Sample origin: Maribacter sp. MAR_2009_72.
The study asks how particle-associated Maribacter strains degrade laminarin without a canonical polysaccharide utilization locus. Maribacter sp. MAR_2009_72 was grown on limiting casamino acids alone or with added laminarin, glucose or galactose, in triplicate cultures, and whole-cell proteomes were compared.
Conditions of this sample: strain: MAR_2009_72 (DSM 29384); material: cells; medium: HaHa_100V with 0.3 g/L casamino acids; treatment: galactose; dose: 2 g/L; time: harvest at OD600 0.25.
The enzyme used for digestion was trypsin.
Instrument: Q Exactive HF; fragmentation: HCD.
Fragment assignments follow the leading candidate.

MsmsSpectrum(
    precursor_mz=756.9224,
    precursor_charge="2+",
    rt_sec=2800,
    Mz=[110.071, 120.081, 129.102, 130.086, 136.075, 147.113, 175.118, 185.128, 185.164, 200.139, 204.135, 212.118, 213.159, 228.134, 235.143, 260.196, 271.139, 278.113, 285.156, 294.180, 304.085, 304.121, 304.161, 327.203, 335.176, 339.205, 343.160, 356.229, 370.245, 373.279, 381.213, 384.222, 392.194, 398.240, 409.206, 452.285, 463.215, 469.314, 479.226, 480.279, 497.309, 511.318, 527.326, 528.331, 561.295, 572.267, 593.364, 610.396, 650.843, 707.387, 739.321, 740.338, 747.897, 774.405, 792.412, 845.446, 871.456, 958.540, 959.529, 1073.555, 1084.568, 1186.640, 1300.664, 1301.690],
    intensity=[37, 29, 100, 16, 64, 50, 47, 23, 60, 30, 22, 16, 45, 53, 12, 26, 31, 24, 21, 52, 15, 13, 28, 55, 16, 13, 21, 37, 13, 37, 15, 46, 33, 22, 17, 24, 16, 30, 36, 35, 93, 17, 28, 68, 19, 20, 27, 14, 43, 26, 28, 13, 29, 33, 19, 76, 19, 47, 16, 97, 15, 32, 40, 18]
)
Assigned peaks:
y1 175.12
y2 304.16
y4 561.30
y6 774.41
y7 845.45
y9 1073.56
y10 1186.64
y11^2 650.84
y12^2 707.39
b2 213.16
b3 327.20
a2 185.16
int ANV 285.16
int NLD 343.16
int LANV 398.24
Proposed sequence: VLNLDLANVKEER
Conf.: confident, 99%
Precursor mass error: -0.3 ppm; Bonds covered: 9 of 12; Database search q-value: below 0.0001; Precursor neutral mass: 1511.830 Da